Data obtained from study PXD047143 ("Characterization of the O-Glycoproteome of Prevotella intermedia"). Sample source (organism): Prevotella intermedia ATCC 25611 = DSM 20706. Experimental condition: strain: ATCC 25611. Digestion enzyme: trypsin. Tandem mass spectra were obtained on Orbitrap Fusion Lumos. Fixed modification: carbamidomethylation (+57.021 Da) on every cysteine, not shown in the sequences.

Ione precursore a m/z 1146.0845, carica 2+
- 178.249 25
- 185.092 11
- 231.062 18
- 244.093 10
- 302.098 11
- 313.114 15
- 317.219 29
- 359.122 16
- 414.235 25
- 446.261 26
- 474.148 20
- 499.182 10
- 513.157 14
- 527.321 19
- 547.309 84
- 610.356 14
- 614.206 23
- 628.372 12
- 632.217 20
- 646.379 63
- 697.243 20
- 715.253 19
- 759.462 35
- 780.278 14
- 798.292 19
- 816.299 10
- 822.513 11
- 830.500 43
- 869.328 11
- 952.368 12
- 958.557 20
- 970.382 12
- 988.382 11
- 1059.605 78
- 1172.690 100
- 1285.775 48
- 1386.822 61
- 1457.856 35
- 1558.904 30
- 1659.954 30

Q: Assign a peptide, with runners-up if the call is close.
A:
1) DDAGDGTTTATILTQAIVTEGLK (almost certain, 99%)

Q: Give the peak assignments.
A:
231.062 → b2
244.093 → internal DAG
302.098 → b3
317.219 → y3
359.122 → b4
414.235 → internal LTQA
446.261 → y4
474.148 → b5
513.157 → b6-H2O
547.309 → y5
614.206 → b7-H2O
628.372 → y6-H2O
632.217 → b7
646.379 → y6
715.253 → b8-H2O
759.462 → y7
816.299 → b9-H2O
830.500 → y8
958.557 → y9
988.382 → b11-H2O
1059.605 → y10
1172.690 → y11
1285.775 → y12
1386.822 → y13
1457.856 → y14
1558.904 → y15
1659.954 → y16